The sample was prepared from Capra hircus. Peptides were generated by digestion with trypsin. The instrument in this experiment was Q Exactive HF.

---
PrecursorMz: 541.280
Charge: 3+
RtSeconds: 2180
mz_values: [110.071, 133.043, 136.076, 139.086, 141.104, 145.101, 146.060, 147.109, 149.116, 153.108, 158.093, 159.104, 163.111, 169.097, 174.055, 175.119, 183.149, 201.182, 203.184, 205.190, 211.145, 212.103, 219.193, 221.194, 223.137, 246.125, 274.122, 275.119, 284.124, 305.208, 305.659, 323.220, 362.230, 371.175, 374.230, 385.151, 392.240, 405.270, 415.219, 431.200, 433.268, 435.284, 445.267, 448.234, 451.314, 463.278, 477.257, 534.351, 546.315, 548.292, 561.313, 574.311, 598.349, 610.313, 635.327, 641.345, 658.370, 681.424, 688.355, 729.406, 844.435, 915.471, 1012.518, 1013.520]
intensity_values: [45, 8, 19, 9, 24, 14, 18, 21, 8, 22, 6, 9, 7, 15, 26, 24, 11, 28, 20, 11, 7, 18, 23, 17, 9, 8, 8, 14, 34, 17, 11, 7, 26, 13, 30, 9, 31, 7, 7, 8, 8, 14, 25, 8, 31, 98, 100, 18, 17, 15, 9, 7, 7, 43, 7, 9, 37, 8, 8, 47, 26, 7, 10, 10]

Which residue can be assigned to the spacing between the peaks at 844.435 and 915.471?
The gap equals 71.036 and corresponds to alanine (A), which has a residue mass of 71.037.

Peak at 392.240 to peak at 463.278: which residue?
A gap of 71.038 fits alanine (A), residue mass 71.037.

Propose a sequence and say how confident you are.
[iTRAQ8plex]-SAM[Oxidation]PADAPLC[Carbamidomethyl]LR, 0.99

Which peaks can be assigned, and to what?
immonium C(cam) 133.04, y1-17 158.09, y1 175.12, internal-PAD 284.12, internal-PLC[Carbamidomethyl] 371.18, b1 392.24, y3-17 431.20, a2 435.28, b2-18 445.27, y3 448.23, b2 463.28, b3-64 546.32, y4 561.31, b3 610.31, y5-17 641.35, y5 658.37, y6 729.41, y7 844.44, y8 915.47, y9 1012.52, y9+i 1013.52

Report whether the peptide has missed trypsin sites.
There are none.

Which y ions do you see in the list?
y1, y3, y4, y5, y6, y7, y8 and y9.

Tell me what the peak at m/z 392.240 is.
The ion b1 accounts for m/z 392.240: the first residue (S), charge 1+.

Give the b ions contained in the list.
b1, b2 and b3.